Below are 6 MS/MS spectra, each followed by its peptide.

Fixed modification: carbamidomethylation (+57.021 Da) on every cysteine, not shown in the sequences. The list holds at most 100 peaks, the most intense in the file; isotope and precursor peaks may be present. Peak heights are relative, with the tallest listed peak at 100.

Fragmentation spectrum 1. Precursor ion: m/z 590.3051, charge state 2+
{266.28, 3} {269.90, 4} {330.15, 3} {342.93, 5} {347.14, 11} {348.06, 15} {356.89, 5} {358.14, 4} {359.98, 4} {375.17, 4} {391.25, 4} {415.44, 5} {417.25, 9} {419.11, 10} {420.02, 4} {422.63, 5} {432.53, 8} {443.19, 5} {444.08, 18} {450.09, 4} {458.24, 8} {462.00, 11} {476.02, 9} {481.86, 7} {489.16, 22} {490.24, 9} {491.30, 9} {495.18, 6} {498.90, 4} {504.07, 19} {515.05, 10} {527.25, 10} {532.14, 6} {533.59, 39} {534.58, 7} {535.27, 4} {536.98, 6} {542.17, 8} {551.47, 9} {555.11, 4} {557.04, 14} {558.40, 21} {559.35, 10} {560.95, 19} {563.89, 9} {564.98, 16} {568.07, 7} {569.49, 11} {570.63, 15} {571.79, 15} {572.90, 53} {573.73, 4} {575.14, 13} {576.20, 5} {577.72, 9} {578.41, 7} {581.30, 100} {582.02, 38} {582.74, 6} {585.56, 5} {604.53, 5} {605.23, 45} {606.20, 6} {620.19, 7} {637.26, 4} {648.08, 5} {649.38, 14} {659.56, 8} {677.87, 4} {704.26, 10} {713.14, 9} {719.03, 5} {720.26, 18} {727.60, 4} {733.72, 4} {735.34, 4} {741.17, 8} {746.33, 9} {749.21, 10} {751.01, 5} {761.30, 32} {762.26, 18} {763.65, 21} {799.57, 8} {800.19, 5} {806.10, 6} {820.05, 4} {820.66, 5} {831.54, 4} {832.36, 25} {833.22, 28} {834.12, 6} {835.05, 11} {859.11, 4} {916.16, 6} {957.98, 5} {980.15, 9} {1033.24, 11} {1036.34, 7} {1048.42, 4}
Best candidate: ISM[+15.9949]AGVTSGNVK (prob. 0.99)
Formula: C48H86N14O18S; Theoretical neutral mass: 1178.5965 Da; From protein: Aspartate aminotransferase (KP509_02G087300, A0A8T2VC47); Organism: Ceratopteris richardii
Ions assigned: 348.06 [b3], 417.25 [y4], 419.11 [b4], 476.02 [b5], 504.07 [y5], 533.59 [y11^2+], 575.14 [b6], 576.20 [b6 isotope], 581.30 [precursor-18^2+], 582.02 [precursor-17^2+], 605.23 [y6], 606.20 [y6 isotope], 704.26 [y7], 761.30 [y8], 762.26 [y8 isotope], 832.36 [y9], 1048.42 [y11-18]

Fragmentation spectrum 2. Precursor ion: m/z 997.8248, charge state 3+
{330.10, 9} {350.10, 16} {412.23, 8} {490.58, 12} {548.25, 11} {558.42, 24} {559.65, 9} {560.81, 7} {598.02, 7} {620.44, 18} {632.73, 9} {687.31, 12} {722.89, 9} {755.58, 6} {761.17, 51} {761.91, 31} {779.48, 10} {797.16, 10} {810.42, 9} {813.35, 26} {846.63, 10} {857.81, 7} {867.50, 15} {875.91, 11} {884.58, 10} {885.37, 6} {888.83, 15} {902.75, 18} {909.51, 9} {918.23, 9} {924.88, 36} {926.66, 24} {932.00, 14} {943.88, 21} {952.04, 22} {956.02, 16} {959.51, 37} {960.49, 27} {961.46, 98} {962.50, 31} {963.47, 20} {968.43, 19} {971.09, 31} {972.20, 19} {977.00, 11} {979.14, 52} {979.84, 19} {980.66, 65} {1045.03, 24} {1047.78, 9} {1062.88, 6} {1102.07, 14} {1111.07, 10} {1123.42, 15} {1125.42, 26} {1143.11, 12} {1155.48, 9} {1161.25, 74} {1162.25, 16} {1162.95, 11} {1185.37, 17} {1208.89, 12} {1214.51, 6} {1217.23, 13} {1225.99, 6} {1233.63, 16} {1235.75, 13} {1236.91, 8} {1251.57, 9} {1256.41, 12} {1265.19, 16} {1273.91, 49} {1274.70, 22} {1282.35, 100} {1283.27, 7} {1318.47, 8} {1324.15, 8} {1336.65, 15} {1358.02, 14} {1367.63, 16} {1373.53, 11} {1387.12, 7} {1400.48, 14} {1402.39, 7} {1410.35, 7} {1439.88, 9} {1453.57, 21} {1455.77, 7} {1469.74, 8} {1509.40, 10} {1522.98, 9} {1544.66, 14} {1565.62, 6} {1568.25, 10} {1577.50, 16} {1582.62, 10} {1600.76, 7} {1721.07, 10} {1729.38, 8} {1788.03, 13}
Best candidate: EEAVLETDAANGTAVPAHSDEAAALPTNVK (prob. 0.99)
Formula: C126H203N35O49; Theoretical neutral mass: 2990.4469 Da; From protein: Uncharacterized protein (KP509_04G044700, A0A8T2USI5); Organism: Ceratopteris richardii
Ions assigned: 330.10 [b3], 558.42 [y5], 598.02 [y18^3+], 761.17 [y15^2+], 810.42 [y16^2+], 813.35 [y8], 867.50 [y9-17], 884.58 [y9], 888.83 [b18^2+], 924.88 [y19^2+], 1125.42 [b23^2+ or b11-18], 1161.25 [y24^2+ or b24^2+], 1225.99 [y25^2+], 1282.35 [y26^2+], 1367.63 [y28^2+], 1373.53 [b28^2+]

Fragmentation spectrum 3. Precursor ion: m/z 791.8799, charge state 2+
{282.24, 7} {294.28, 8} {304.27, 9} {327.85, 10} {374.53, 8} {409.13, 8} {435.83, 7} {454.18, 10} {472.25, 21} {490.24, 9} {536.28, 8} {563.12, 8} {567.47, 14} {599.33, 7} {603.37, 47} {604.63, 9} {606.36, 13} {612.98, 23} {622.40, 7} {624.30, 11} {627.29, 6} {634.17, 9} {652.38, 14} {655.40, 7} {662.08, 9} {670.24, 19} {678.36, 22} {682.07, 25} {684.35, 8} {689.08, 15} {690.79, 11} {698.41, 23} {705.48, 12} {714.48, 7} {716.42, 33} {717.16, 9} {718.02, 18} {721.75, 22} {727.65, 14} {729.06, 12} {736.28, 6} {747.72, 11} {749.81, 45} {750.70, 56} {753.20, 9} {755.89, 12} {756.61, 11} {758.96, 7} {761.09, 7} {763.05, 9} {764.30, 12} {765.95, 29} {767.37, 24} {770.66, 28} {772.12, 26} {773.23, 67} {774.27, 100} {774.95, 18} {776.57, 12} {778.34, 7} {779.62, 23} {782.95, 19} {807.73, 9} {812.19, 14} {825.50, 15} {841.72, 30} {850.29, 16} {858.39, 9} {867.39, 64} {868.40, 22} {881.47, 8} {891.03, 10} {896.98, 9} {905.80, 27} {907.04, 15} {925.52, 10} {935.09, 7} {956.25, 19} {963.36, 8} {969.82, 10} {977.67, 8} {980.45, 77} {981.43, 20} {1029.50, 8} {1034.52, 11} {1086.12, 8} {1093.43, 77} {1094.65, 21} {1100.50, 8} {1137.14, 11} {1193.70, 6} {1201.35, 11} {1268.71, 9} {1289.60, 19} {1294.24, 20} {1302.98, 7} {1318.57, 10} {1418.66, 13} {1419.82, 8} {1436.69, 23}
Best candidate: SSESVLIDTDEIM[+15.9949]K (prob. 0.99)
Formula: C65H111N15O28S; Theoretical neutral mass: 1581.7444 Da; From protein: Uncharacterized protein (KP509_34G055000, A0A8T2QK62); Organism: Ceratopteris richardii
Ions assigned: 294.28 [y2], 304.27 [b3], 472.25 [b5-18], 490.24 [b5], 536.28 [y4], 603.37 [b6], 698.41 [b7-18], 716.42 [b7], 782.95 [precursor-18^2+], 867.39 [y7], 868.40 [y7 isotope], 980.45 [y8], 981.43 [y8 isotope], 1029.50 [b10-18], 1093.43 [y9], 1289.60 [b12], 1418.66 [b13-18], 1419.82 [b13-18 isotope], 1436.69 [b13]

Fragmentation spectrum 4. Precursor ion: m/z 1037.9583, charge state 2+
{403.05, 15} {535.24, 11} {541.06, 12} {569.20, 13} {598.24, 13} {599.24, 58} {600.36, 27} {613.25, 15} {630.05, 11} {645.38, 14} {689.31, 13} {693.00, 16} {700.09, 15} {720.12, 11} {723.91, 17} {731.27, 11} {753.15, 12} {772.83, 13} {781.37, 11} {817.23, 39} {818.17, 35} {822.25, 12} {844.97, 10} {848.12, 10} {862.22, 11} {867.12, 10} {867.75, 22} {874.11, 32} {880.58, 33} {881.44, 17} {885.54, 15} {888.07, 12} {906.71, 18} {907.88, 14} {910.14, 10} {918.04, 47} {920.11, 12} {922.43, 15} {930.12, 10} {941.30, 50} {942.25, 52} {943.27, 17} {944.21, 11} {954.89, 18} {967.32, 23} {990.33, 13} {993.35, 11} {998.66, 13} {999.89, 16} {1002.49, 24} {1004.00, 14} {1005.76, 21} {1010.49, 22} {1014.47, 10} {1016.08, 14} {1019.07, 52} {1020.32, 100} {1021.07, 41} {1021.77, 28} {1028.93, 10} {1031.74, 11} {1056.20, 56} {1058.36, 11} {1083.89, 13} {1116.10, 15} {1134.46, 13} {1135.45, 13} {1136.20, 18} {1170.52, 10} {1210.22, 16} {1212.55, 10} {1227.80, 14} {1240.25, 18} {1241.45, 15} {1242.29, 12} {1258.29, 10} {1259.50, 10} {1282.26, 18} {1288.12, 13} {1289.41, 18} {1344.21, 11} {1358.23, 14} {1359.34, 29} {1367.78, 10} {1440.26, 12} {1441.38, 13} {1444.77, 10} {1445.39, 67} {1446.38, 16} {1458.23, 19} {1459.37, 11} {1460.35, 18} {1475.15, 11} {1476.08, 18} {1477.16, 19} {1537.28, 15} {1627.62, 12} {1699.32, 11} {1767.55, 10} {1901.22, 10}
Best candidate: DM[+15.9949]YDFM[+15.9949]ALDGPSTPVIDR (prob. 0.99)
Formula: C89H135N21O32S2; Theoretical neutral mass: 2073.9023 Da; From protein: 1,4-alpha-glucan branching enzyme (KP509_17G017100, A0A8T2SVY4); Organism: Ceratopteris richardii
Ions assigned: 403.05 [y3], 541.06 [b4], 599.24 [y5], 600.36 [y5 isotope], 700.09 [y6], 867.12 [y8-17], 888.07 [b7-18], 906.71 [y16^2+], 941.30 [y9], 1019.07 [b8], 1028.93 [precursor-18^2+], 1056.20 [y10], 1116.10 [b9-18], 1240.25 [y12], 1288.12 [b11], 1458.23 [b13-18], 1459.37 [b13-18 isotope], 1767.55 [b16-18]

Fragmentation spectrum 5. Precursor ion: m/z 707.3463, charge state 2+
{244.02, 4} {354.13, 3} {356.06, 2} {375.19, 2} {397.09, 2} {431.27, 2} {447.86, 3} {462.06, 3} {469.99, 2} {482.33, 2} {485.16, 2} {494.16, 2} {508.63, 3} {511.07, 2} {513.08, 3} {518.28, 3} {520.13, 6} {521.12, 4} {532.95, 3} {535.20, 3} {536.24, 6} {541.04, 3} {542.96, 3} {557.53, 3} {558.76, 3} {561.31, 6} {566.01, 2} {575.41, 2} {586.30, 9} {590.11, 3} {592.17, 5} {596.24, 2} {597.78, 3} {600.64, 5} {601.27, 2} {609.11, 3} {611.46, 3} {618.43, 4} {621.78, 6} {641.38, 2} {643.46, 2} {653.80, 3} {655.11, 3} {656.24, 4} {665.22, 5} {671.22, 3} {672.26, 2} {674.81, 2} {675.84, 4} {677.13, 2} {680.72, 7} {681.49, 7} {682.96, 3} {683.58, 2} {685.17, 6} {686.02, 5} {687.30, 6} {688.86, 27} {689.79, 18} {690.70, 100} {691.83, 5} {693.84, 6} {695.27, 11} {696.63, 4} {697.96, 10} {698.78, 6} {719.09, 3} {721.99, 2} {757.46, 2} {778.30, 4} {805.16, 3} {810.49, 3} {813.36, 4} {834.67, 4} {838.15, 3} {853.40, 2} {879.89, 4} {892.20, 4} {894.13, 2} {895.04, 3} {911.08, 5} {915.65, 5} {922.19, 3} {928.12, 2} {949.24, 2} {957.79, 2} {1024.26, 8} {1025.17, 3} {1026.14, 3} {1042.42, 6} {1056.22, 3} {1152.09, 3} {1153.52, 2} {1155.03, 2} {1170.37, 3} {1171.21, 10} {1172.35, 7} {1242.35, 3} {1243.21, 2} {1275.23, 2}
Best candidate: EIEDNQEALQPK (prob. 0.90)
Formula: C59H96N16O24; Theoretical neutral mass: 1412.6783 Da; From protein: Uncharacterized protein (KP509_01G090100, A0A8T2VJ34); Organism: Ceratopteris richardii
Ions assigned: 244.02 [y2], 485.16 [y4], 586.30 [y10^2+], 601.27 [b5], 685.17 [y6], 697.96 [precursor-18^2+], 813.36 [y7], 1170.37 [b10], 1171.21 [y10], 1172.35 [y10 isotope]

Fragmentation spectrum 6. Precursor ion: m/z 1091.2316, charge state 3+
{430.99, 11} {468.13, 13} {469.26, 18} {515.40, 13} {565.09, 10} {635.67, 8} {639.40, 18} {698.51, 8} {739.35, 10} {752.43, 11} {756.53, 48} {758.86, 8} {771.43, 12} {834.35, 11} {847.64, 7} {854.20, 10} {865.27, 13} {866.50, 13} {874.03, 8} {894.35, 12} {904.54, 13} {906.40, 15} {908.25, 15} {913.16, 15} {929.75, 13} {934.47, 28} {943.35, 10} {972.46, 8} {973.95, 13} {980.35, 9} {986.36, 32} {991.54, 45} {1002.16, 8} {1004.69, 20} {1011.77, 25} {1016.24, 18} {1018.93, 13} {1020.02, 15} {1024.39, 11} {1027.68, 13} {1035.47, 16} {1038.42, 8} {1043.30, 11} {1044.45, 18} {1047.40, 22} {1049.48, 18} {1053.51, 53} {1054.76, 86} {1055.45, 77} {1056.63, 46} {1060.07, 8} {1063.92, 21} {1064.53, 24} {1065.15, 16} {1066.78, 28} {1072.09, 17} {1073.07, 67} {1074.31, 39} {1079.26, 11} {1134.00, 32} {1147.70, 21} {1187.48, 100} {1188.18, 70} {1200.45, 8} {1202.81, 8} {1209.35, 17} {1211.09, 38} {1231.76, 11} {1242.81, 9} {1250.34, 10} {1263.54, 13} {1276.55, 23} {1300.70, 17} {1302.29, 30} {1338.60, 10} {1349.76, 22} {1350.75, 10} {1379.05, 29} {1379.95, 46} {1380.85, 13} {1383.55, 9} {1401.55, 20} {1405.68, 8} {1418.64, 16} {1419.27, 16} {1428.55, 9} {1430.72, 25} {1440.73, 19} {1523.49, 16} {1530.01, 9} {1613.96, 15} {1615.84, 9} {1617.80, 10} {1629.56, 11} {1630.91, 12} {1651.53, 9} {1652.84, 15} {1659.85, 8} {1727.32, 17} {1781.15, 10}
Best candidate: VSQSIAIAKPPPLQIDPTDSDPGSTPSTPGAAR (prob. 0.90)
Formula: C141H231N39O50; Theoretical neutral mass: 3270.6732 Da; From protein: Uncharacterized protein (KP509_19G048000, A0A8T2SKE0); Organism: Ceratopteris richardii
Ions assigned: 752.43 [b8-18], 756.53 [y8], 758.86 [y16^2+], 865.27 [y18^2+], 986.36 [b19^2+], 1187.48 [y24^2+], 1300.70 [y14], 1379.05 [y28^2+], 1430.72 [b14]

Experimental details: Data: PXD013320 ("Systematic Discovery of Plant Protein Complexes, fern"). Sample: Ceratopteris richardii. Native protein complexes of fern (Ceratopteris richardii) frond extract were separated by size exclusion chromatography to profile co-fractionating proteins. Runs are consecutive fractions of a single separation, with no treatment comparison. For digestion, trypsin was used. Note that the instrument was Orbitrap Fusion. Expect fragment mass errors of up to 0.5 m/z.